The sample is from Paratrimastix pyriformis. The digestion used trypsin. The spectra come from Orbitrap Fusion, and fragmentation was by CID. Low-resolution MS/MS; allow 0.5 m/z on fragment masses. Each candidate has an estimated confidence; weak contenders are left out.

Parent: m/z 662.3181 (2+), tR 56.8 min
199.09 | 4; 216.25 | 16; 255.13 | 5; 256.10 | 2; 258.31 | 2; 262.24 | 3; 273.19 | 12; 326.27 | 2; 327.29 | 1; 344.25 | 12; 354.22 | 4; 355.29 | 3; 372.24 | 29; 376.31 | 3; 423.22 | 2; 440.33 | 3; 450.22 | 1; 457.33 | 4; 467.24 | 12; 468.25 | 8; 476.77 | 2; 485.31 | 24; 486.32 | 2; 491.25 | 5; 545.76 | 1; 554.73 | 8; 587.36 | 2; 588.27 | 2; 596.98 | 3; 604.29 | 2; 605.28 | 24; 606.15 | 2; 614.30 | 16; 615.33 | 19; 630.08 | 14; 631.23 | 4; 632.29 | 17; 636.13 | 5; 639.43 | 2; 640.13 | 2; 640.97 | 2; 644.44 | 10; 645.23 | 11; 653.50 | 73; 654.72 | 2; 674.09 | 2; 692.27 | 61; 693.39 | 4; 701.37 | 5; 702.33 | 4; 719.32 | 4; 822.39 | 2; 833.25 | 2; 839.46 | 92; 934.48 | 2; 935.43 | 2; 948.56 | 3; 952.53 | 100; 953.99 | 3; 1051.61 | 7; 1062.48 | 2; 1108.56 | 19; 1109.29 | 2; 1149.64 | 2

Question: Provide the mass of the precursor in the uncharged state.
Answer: Neutral mass = 2 × (m/z − 1.00728) = 1322.622 Da.

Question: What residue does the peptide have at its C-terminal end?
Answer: It is arginine (R).

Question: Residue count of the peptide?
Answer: Length: 12 residues.

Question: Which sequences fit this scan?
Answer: NTGVLFSNDNSR, probability 99%

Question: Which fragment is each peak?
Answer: 262.24 = y2 +SR; 376.31 = y3 +N; 491.25 = y4 +D; 605.28 = y5 +N; 692.27 = y6 +S; 839.46 = y7 +F; 952.53 = y8 +L; 1051.61 = y9 +V; 1108.56 = y10 +G; 554.73 = y10^2; 216.25 = b2 +NT; 273.19 = b3 +G; 372.24 = b4 +V; 485.31 = b5 +L; 632.29 = b6 +F; 719.32 = b7 +S; 948.56 = b9 +ND; 1149.64 = b11 +NS; 587.36 = y5-H2O; 588.27 = y5-NH3; 822.39 = y7-NH3; 934.48 = y8-H2O; 199.09 = b2-NH3; 255.13 = b3-H2O; 354.22 = b4-H2O; 467.24 = b5-H2O; 614.30 = b6-H2O; 615.33 = b6-NH3; 701.37 = b7-H2O; 344.25 = a4; 457.33 = a5; 653.50 = parent-H2O^2; 486.32 = b5 M+1; 606.15 = y5 M+1; 693.39 = y6 M+1

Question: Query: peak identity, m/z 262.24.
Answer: m/z 262.24 is assigned as y2, that is, the last 2 residues (SR), charge 1+.